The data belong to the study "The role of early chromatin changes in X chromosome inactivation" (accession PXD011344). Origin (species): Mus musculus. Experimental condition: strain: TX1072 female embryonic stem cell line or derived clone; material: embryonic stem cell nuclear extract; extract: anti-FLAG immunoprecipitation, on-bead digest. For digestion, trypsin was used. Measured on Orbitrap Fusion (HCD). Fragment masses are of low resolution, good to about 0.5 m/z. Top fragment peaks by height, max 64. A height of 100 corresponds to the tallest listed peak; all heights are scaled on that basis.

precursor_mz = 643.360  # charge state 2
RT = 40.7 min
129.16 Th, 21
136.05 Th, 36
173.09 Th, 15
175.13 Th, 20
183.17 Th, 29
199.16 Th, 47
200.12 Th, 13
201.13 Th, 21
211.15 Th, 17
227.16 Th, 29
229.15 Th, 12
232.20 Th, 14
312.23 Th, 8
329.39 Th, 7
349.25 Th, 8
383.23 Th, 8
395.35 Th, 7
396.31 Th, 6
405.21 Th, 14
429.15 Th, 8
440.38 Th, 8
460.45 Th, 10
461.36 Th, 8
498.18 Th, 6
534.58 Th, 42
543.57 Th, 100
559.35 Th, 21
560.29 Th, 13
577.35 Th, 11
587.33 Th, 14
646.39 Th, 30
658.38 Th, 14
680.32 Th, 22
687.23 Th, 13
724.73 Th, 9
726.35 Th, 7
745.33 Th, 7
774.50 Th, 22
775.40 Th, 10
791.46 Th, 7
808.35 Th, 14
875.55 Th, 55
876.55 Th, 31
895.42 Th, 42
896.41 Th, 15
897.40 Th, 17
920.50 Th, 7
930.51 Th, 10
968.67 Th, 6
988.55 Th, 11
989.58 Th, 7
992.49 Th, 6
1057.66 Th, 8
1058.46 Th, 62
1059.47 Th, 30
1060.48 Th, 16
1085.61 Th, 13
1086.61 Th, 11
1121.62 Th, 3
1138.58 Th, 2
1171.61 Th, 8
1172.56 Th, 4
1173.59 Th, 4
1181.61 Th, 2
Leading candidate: LSPLTQSPLSSR (0.99)
Modified residues: none
Calculated mass: 1284.7038 Da
Matched intensity: 38%
Bonds covered: 8 of 11
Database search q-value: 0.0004
Residues whose order the peaks leave open: L1-S2, P8-L9
Fragment assignments: a2 = 173.09, y1 = 175.13, b2-H2O = 183.17, b2 = 201.13, y3 = 349.25, a4 = 383.23, y10^2 = 543.57, y5 = 559.35, y6 = 646.39, y7 = 774.50, y7 iso1 = 775.40, y8 = 875.55, y8 iso1 = 876.55, b9-NH3 = 920.50, y9 = 988.55, y9 iso1 = 989.58, y10 = 1085.61, y10 iso1 = 1086.61